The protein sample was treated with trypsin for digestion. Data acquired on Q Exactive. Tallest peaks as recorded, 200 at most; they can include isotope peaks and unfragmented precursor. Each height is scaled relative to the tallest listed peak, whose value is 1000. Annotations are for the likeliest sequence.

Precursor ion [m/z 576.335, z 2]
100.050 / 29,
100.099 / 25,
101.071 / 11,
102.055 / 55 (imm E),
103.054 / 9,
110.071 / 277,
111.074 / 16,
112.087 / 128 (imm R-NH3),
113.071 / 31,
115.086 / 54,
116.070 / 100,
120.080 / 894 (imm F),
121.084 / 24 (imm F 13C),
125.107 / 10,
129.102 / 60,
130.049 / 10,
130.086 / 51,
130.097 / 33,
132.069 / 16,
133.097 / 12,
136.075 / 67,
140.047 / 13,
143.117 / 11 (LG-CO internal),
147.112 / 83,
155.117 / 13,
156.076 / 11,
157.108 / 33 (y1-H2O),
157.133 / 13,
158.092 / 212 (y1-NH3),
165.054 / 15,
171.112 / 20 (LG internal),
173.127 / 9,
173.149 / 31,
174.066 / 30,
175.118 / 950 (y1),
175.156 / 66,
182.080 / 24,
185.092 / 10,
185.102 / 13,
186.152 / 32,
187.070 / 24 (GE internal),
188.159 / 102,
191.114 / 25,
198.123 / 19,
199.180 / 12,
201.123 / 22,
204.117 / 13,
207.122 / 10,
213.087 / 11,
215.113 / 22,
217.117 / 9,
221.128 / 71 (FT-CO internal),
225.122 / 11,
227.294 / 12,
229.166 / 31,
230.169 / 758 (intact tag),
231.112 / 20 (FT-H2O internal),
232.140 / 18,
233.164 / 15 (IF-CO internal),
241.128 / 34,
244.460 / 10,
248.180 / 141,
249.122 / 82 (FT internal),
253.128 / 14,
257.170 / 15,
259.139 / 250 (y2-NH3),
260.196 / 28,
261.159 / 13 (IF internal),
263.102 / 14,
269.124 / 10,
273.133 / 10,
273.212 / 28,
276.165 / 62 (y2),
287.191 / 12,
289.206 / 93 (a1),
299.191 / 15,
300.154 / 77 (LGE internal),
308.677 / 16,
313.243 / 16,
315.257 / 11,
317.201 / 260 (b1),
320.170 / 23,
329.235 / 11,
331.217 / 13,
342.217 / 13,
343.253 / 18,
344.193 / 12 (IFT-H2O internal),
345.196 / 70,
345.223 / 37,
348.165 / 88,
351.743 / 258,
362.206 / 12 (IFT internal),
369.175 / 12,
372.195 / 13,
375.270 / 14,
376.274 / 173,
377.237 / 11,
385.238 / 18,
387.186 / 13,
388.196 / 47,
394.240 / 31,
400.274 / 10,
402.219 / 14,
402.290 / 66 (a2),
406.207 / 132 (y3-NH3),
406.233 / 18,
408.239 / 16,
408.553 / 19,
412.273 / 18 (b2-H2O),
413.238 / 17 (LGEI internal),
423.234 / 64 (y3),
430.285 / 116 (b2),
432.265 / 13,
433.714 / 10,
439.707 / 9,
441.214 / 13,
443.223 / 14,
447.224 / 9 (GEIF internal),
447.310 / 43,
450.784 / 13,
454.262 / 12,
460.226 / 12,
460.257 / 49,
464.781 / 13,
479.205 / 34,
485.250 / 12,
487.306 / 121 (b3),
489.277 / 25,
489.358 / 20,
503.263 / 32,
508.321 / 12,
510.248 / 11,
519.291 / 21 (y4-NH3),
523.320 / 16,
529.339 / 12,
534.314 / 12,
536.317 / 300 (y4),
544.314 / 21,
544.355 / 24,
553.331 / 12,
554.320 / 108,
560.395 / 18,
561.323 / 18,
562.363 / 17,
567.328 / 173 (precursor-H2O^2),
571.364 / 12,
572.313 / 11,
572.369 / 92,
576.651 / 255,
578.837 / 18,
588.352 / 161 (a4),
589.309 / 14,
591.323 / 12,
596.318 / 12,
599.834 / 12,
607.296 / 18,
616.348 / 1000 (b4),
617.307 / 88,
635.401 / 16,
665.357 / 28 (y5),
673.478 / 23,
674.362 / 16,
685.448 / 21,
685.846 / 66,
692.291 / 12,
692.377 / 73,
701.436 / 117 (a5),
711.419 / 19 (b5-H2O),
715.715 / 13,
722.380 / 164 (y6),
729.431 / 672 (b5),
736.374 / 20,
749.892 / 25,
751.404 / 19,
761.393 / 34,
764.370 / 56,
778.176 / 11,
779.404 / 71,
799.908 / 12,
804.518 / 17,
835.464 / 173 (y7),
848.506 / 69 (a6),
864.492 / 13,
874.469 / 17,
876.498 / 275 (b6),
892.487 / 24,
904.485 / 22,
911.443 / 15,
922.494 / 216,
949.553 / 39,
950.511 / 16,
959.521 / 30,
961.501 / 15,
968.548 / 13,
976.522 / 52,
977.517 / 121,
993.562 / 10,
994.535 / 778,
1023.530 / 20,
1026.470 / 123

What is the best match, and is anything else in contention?
1. [+229.1629]-SLGEIFTR (high, 99%)